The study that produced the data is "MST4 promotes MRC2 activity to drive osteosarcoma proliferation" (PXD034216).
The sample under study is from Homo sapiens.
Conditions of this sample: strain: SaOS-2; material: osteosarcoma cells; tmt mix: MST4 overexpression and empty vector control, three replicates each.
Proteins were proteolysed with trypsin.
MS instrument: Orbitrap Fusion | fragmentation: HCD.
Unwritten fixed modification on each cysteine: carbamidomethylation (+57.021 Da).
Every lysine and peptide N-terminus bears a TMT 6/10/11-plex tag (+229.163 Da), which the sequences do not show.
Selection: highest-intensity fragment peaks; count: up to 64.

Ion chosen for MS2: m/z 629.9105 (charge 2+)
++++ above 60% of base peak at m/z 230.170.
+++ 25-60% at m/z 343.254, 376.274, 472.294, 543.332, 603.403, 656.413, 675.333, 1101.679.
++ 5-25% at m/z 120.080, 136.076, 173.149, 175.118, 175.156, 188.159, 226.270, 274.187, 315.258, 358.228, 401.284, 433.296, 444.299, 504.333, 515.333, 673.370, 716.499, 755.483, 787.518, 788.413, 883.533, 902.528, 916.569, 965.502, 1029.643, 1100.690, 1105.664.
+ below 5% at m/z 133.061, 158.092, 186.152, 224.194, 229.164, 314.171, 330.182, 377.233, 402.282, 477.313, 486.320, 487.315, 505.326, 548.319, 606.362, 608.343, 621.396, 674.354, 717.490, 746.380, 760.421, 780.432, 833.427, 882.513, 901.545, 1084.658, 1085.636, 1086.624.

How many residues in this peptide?
Number of residues: 7.

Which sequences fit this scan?
LEAIVQK
Match confidence: 0.99

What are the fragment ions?
230.170: cleaved tag
314.171: internal-EAI
315.258: a1
343.254: b1
376.274: y1
444.299: a2
472.294: b2
486.320: y2-H2O
504.333: y2
515.333: a3
543.332: b3
603.403: y3
621.396: prec-NH3^2
656.413: b4
755.483: b5
787.518: y5
883.533: b6
916.569: y6